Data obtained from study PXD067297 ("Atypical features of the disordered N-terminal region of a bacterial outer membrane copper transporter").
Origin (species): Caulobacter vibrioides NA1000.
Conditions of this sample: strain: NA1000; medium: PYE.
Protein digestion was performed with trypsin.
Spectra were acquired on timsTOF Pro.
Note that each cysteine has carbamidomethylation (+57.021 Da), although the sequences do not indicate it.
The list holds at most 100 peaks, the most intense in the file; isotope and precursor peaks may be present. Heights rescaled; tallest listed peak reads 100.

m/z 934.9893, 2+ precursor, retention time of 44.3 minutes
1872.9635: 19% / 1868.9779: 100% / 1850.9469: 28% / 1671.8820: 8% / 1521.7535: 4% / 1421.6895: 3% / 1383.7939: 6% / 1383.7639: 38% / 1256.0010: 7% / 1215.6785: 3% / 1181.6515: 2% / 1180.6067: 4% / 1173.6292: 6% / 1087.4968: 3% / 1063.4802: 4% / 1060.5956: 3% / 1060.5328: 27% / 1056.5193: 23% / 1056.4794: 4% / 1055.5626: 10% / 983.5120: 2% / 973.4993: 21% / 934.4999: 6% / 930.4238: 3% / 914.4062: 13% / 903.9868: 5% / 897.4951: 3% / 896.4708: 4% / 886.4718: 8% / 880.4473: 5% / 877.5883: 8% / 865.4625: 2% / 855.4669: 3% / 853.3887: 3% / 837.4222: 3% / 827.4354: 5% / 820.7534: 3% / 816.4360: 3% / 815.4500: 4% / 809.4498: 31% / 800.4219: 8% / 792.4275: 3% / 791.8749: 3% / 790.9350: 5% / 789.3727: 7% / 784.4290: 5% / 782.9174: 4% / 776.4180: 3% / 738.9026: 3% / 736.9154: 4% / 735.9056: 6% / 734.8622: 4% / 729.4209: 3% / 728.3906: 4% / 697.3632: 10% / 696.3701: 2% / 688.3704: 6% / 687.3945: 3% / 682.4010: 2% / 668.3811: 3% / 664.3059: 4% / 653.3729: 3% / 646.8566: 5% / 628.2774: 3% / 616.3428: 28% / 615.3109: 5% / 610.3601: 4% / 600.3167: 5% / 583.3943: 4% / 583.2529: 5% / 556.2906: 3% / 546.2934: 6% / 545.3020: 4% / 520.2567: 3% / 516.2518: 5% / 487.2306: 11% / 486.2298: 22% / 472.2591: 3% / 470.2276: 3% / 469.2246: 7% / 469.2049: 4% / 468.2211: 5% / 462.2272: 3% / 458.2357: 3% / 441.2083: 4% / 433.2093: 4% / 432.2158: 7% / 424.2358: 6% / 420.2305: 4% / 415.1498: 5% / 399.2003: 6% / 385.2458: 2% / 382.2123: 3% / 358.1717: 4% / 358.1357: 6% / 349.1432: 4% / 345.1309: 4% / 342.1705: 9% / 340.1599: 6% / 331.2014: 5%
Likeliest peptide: AQAQSPLISSAQAALDAAR
Confidence: secure, 99%
PTMs: none | Monoisotopic mass: 1867.9752 Da | Error: -6.0 ppm | Backbone bonds with an ion: 10 of 18 | Source protein: Nickel-cobalt-cadmium resistance protein NccC (CCNA_02806, A0A0H3CA14) | Residues: 40-58 | Measured neutral mass: 1867.964 Da
Peak annotations: 1868.9779 -> parent; 1383.7639 -> y14; 809.4498 -> b8; 616.3428 -> y6; 1060.5328 -> y11; 486.2298 -> b5; 973.4993 -> y10; 487.2306 -> b5 13C; 886.4718 -> y9; 432.2158 -> y4; 1173.6292 -> y12; 399.2003 -> b4; 735.9056 -> y15(2+); 790.9350 -> y16-18(2+); 468.2211 -> b5-18; 358.1717 -> int(SAQA); 896.4708 -> b9; 469.2049 -> b5-17; 545.3020 -> y5; 815.4500 -> y8; 792.4275 -> b8-17; 458.2357 -> a5; 983.5120 -> b10; 696.3701 -> b7